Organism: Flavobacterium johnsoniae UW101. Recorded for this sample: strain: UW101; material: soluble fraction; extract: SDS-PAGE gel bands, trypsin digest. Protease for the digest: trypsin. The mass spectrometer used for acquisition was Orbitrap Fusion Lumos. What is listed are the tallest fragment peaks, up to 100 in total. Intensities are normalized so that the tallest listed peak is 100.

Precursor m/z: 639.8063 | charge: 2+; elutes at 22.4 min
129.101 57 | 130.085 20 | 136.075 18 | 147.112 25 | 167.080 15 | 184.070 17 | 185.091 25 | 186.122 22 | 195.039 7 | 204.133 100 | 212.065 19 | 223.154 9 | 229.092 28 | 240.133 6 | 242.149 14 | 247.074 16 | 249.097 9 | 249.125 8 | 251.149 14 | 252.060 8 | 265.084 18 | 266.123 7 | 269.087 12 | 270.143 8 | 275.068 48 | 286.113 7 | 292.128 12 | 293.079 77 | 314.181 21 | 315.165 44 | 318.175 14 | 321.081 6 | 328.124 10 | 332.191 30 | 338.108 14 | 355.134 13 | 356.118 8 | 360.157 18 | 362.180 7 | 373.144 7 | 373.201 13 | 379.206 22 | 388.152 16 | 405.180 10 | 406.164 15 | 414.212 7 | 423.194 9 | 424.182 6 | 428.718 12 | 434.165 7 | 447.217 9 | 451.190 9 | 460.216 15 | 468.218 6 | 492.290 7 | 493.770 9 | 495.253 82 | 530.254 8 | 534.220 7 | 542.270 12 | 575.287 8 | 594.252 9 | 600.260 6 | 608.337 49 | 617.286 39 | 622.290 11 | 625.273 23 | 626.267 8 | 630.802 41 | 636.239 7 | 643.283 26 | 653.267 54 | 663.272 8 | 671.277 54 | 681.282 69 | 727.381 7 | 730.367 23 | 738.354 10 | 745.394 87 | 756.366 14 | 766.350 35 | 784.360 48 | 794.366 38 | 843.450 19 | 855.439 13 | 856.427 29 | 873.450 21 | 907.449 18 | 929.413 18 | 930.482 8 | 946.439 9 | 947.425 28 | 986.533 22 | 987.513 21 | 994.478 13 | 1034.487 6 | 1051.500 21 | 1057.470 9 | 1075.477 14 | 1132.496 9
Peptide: EM(diox)IQHIYQGK
Match confidence: 0.90
PTMs: dioxidation on M2 | Monoisotopic mass: 1277.6074 Da | Error: -7.3 ppm | Intensity explained: 64% | Bond coverage: 9 of 9 | Organism: Flavobacterium johnsoniae | Neutral mass: 1277.598 Da
Peak identities: y(1)-H2O+ = 129.101, y(1)-NH3+ = 130.085, imm. Y = 136.075, y(1)+ = 147.112, y(2)-H2O+ = 186.122, y(2)+ = 204.133, int. HI-CO = 223.154, int. IQ = 242.149, int. HI = 251.149, a(2)+ = 265.084, int. QH = 266.123, b(2)-H2O+ = 275.068, int. YQ = 292.128, b(2)+ = 293.079, y(3)-H2O+ = 314.181, y(3)-NH3+ = 315.165, y(3)+ = 332.191, y(6)++ = 373.201, int. IQH = 379.206, b(3)-H2O+ = 388.152, int. M(diox)IQ = 405.180, b(3)+ = 406.164, int. HIY = 414.212, y(7)-NH3++ = 428.718, int. IQHI = 492.290, y(8)++ = 493.770, y(4)+ = 495.253, b(4)+ = 534.220, int. QHIY = 542.270, y(9)++ = 575.287, y(5)+ = 608.337, precursor-H2O++ = 630.802, a(5)+ = 643.283, b(5)-H2O+ = 653.267, b(5)+ = 671.277, y(6)+ = 745.394, a(6)+ = 756.366, b(6)-H2O+ = 766.350, b(6)+ = 784.360, y(7)-NH3+ = 856.427, y(7)+ = 873.450, b(7)-H2O+ = 929.413, b(7)+ = 947.425, y(8)+ = 986.533, b(8)-H2O+ = 1057.470, b(8)+ = 1075.477, b(9)+ = 1132.496